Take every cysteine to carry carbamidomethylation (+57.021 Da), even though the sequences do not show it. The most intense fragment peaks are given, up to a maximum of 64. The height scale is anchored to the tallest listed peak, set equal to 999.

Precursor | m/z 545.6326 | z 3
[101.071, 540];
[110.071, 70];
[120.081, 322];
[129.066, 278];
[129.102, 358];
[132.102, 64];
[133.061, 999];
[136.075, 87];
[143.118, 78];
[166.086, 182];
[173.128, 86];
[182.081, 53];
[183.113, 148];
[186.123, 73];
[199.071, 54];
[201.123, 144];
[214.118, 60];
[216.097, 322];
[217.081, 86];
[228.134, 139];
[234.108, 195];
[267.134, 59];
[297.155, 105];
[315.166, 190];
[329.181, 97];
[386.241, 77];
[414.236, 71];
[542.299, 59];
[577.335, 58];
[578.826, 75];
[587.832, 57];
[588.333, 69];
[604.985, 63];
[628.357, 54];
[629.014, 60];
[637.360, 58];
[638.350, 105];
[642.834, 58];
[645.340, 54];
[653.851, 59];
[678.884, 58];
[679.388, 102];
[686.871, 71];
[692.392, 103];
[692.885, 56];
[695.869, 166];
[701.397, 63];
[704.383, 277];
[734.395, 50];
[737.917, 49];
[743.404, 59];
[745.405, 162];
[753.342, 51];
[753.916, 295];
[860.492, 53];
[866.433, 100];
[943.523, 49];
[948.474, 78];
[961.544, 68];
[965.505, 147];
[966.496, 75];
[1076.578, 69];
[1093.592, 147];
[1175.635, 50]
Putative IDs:
- GAVTNVKVIRDFTTN [firm]
Elemental formula: C71H119N21O23
Monoisotopic mass: 1633.8788 Da
Precursor mass error: -1.7 ppm
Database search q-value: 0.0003
From protein: ELAV-like protein 3 (ELAVL3, Q14576)
Location: 308-322
Termini: one end was not made by the enzyme
Marked peaks:
y_1: 133.061
a_2: 101.071
immonium F: 120.081
y_2-H2O: 216.097
y_13++: 753.916
b_2: 129.066
y_12++: 704.383
y_2: 234.108
internal-VTN: 315.166
y_12-NH3++: 695.869
y_13-NH3++: 745.405
internal-VT-H2O: 183.113
y_8: 965.505
y_9: 1093.592
internal-VT: 201.123
b_3: 228.134
internal-VTN-H2O: 297.155
b_13-H2O++: 692.392
y_7: 866.433
b_4: 329.181
y_2-NH3: 217.081
internal-VT-CO: 173.128
y_8-NH3: 948.474
internal-NV-CO: 186.123
internal-VTNV: 414.236
y_9-NH3: 1076.578
y_10-H2O++ 13C: 588.333
b_13++: 701.397
internal-NV: 214.118
b_6: 542.299
b_14-NH3++: 743.404
y_11++: 653.851
b_11++: 577.335
y_10-H2O++: 587.832
b_13-NH3++: 692.885
y_11-NH3++: 645.340
y_6: 753.342
y_10-NH3: 1175.635

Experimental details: The sample under study is from Homo sapiens. Recorded for this sample: material: prefrontal cortex, sarkosyl-insoluble filament extract; clinical group: FTLD-TDP type C; extract: sarkosyl-insoluble, chymotrypsin digest; fraction: 1. Digestion of the proteins employed chymotrypsin. The peptide ions were fragmented by HCD; the mass spectrometer was Q Exactive Plus.